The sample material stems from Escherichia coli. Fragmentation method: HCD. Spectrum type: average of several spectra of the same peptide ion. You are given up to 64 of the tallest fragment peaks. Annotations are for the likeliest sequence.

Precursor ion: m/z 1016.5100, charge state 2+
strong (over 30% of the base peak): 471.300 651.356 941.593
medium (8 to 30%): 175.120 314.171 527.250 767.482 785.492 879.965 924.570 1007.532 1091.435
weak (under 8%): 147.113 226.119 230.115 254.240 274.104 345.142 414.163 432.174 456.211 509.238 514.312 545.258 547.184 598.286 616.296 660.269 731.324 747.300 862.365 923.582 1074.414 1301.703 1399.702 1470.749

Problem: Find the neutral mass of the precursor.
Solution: Taking the proton mass 1.00728 off the m/z and then multiplying by 2 gives 2031.005 Da.

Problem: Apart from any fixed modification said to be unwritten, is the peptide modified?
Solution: No, there is none to report.

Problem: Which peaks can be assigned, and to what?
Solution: 175.120 y1, 941.593 y8, 1301.703 y11, 651.356 y11^2, 879.965 y16^2, 274.104 b3, 345.142 b4, 432.174 b5, 545.258 b6, 616.296 b7, 731.324 b8, 862.365 b9, 1091.435 b11, 514.312 y4-17, 923.582 y8-18, 924.570 y8-17, 1399.702 y12-17, 1470.749 y13-17, 414.163 b5-18, 527.250 b6-18, 598.286 b7-18, 1074.414 b11-17

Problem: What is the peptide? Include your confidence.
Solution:
1. SADASLADMNDPSLITVRR 0.99